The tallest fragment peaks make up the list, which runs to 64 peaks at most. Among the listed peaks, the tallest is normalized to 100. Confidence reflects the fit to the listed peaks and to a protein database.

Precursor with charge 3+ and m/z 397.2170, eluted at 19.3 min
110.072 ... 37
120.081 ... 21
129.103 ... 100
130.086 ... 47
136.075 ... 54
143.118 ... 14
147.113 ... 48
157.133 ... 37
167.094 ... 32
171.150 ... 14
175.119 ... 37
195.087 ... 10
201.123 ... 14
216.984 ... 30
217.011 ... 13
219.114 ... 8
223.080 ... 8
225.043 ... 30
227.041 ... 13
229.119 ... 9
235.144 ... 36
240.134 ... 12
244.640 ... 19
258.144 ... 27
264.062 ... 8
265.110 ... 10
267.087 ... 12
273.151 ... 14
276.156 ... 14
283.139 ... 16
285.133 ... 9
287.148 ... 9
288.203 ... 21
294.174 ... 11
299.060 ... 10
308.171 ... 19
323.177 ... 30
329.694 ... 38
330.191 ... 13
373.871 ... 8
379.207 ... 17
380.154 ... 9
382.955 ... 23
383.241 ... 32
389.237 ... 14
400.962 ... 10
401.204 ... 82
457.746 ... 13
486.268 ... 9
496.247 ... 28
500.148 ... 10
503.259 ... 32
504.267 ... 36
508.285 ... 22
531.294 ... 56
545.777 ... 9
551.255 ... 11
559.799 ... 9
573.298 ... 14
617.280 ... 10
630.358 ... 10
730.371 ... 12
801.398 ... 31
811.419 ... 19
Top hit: ALH[Carbamidomethyl]HGIDLEK (80%); alternatively [Carbamidomethyl]-ALHHGIDLEK (5%); alternatively another sequence or form (15%)
Positional isomers that this scan does not fully resolve.
Source protein: Aspartate--tRNA ligase, cytoplasmic (DARS1, P14868) | Residues: 442-451 | Organism: Homo sapiens | Measured neutral mass: 1188.629 Da
Annotated peaks for the leading candidate: 110.072 -> immonium H | 129.103 -> y1-H2O | 130.086 -> y1-NH3 | 147.113 -> y1 | 157.133 -> a2 | 258.144 -> y2-H2O | 276.156 -> y2 | 287.148 -> b5²⁺ | 308.171 -> int(HGI) | 379.207 -> b3 | 389.237 -> y3 | 401.204 -> b7²⁺ | 457.746 -> b8²⁺ | 503.259 -> y8²⁺ | 504.267 -> y4 | 559.799 -> y9²⁺ | 801.398 -> b7

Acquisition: Sample origin: Homo sapiens. The peptides come from proteins digested with trypsin. Note that the data were acquired on Q Exactive with HCD fragmentation.